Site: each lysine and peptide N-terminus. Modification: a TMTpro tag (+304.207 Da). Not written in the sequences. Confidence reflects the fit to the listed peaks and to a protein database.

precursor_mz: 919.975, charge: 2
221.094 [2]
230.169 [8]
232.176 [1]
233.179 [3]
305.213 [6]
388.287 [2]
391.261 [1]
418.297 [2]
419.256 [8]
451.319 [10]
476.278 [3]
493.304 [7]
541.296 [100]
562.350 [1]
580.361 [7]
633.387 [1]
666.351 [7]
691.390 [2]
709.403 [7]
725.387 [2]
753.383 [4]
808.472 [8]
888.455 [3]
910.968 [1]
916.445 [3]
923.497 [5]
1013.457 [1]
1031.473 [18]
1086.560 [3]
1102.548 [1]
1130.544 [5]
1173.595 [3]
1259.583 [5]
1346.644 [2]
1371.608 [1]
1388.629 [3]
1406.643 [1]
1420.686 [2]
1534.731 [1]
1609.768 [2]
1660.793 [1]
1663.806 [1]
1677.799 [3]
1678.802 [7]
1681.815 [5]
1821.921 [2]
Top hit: NGW[Trp->Kynurenin]SYDVEEK
Estimated probability: 90%
Runners-up: none close
PTMs: oxidation to kynurenine on W3
Intensity explained: 45%
Cleavages seen: 9 of 9
Protein: NADH dehydrogenase [ubiquinone] iron-sulfur protein 4, mitochondrial (Ndufs4, Q9CXZ1)
Taxon: Mus musculus
Measured neutral mass: 1837.935 Da
Marked peaks: whole tag = 305.213; a1 = 391.261; b1 = 419.256; y1 = 451.319; b2 = 476.278; y2-H2O = 562.350; y2 = 580.361; b3 = 666.351; y3-H2O = 691.390; y3 = 709.403; a4 = 725.387; b4 = 753.383; y4 = 808.472; a5 = 888.455; parent-H2O++ = 910.968; b5 = 916.445; y5 = 923.497; b6-H2O = 1013.457; b6 = 1031.473; y6 = 1086.560; a7 = 1102.548; b7 = 1130.544; y7 = 1173.595; b8 = 1259.583; y8-NH3 = 1346.644; b9-NH3 = 1371.608; b9 = 1388.629; y9 = 1420.686

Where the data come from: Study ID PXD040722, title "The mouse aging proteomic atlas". The origin of the sample is Mus musculus. Conditions of this sample: strain: C57BL/6J; genotype: wild type; mixed in run: ages 6, 15, 24 and 30 months. Peptides were produced with trypsin as the protease. Spectra were acquired on Orbitrap Fusion Lumos.